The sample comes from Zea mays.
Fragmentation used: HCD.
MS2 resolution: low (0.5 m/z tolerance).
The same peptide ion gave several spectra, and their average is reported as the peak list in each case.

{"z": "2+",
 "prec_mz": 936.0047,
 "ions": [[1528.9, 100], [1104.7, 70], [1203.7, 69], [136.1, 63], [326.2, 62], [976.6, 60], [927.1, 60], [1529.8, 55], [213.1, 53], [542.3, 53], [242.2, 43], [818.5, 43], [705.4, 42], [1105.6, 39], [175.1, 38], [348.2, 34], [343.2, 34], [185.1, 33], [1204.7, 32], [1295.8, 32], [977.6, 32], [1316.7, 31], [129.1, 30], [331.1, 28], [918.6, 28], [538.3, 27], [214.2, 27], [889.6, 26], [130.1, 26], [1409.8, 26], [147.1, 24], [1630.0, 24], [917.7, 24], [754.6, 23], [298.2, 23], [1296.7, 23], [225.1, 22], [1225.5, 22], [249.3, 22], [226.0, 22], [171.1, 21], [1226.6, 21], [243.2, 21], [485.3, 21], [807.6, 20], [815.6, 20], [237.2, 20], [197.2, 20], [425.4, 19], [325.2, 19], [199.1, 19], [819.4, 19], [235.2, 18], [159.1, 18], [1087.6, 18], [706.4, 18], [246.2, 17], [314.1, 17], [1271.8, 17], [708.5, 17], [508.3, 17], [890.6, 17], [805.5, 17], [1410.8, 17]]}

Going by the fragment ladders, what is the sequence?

Converting the precursor at m/z 936.0047 (2+) to neutral mass gives 1869.995 Da.

From the C-terminus, the y series, with water plus one proton (19.018) as its origin:
y1 175.1: +156.1 = R
y2 246.2: +71.1 = A
y ion 485.3: +239.1 = a gap that this step does not resolve
y ion 542.3: +57.0 = G
y ion 705.4: +163.1 = Y
y ion 818.5: +113.1 = L/I
y ion 889.6: +71.1 = A
y ion 976.6: +87.0 = S
y ion 1104.7: +128.1 = K/Q
y ion 1203.7: +99.0 = V
y ion 1316.7: +113.0 = L/I
y ion 1528.9: +212.2 = a gap, perhaps D + P, or L/I + V
y ion 1630.0: +101.1 = T
From the last y ion up to MH+: 241.0 = a gap, perhaps K/Q + L/I

b ladder as read from the N-terminus, with a proton (1.007) as the base:
b2 242.2: +241.2 = a gap, perhaps K/Q + L/I
b3 343.2: +101.0 = T

Sequence with mass gaps: (241.2 Da)T(212.2 Da)LV(K/Q)SALYG(239.1 Da)AR. Each L may be isoleucine.

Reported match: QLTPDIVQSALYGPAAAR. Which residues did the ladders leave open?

241.2 Da is QL, whose residues add up to 241.143.
212.2 Da is PD, whose residues add up to 212.080.
239.1 Da is PAA, whose residues add up to 239.127.
Peptide mass: 1869.995 Da (calculated).

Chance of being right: 99%
Peak assignments:
| m/z | ion |
|---|---|
| 136.1 | imm Y |
| 175.1 | y1+ |
| 225.1 | b2-NH3+ |
| 242.2 | b2+ |
| 246.2 | y2+ |
| 325.2 | b3-H2O+ |
| 326.2 | b3-NH3+ |
| 343.2 | b3+ |
| 485.3 | y5+ |
| 538.3 | b5-NH3+ |
| 542.3 | y6+ |
| 705.4 | y7+ |
| 706.4 | y7+ 13C |
| 815.6 | y16++ |
| 818.5 | y8+ |
| 819.4 | y8+ 13C |
| 889.6 | y9+ |
| 890.6 | y9+ 13C |
| 927.1 | precursor-H2O++ |
| 976.6 | y10+ |
| 977.6 | y10+ 13C |
| 1087.6 | y11-NH3+ |
| 1104.7 | y11+ |
| 1105.6 | y11+ 13C |
| 1203.7 | y12+ |
| 1204.7 | y12+ 13C |
| 1316.7 | y13+ |
| 1528.9 | y15+ |
| 1529.8 | y15+ 13C |
| 1630.0 | y16+ |